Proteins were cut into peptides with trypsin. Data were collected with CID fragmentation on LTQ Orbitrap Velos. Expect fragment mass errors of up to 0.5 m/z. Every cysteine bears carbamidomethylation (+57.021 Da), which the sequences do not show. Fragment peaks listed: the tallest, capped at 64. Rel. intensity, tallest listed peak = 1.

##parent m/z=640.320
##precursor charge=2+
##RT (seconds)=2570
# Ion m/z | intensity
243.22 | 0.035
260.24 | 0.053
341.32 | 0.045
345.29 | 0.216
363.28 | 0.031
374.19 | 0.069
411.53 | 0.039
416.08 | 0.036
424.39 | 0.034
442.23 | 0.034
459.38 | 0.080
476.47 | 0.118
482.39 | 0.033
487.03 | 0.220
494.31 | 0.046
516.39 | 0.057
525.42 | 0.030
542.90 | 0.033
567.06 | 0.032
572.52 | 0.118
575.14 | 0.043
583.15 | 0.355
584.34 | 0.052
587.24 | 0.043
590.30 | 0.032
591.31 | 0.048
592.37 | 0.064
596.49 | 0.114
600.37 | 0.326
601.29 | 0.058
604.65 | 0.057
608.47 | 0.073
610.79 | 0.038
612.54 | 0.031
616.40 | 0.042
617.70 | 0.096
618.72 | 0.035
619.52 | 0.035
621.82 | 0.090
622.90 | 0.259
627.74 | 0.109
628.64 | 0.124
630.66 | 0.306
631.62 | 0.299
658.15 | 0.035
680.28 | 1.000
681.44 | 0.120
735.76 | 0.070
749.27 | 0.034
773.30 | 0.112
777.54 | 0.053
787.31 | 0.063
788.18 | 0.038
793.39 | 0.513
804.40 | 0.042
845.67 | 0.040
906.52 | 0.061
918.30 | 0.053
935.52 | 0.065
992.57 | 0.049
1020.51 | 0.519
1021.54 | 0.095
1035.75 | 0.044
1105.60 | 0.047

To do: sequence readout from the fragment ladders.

Converting the precursor at m/z 640.320 (2+) to neutral mass gives 1278.625 Da.

In the y series, reading runs from the C-terminus and begins at water plus a proton (19.018):
y 345.29: +326.27 = perhaps Y + Y
y 476.47: +131.18 = M
y 680.28: +203.81 = possibly F + G, or G + M(+15.99)
y 793.39: +113.11 = L/I
y 906.52: +113.13 = L/I
y 1020.51: +113.99 = N
Spacing between the final y ion and MH+: 259.12 = possibly C(+57.02) + V, or K/Q + M

Start at 1.007 (a proton) and follow the b series from the N-terminus:
b2 260.24: +259.23 = possibly C(+57.02) + V, or K/Q + M
b3 374.19: +113.95 = N
b4 487.03: +112.84 = L/I
b5 600.37: +113.34 = L/I
b7 804.40: +204.03 = possibly F + G, or G + M(+15.99)
b8 935.52: +131.12 = M
b9 992.57: +57.05 = G
b10 1105.60: +113.03 = L/I
From the last b ion to the whole peptide (MH+ - H2O): 156.02 = R

These steps get as far as (259.23 Da)NLL(204.03 Da)MGLR, leaving the gaps open. L = Leu or Ile.

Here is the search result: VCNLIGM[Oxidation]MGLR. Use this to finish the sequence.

- VC[Carbamidomethyl]: calculated 259.099, observed 259.23
- GM[Oxidation]: calculated 204.057, observed 204.03
The peptide's calculated mass is 1278.625 Da.

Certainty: secure, 98%
Marked peaks: y3 = 345.29, y4 = 476.47, y6 = 680.28, y7 = 793.39, y8 = 906.52, y9 = 1020.51, b2 = 260.24, b3 = 374.19, b4 = 487.03, b5 = 600.37, b7 = 804.40, b8 = 935.52, b9 = 992.57, b10 = 1105.60, b7-NH3 = 787.31, b5 M+1 = 601.29, y6 M+1 = 681.44, b7-NH3 M+1 = 788.18, y9 M+1 = 1021.54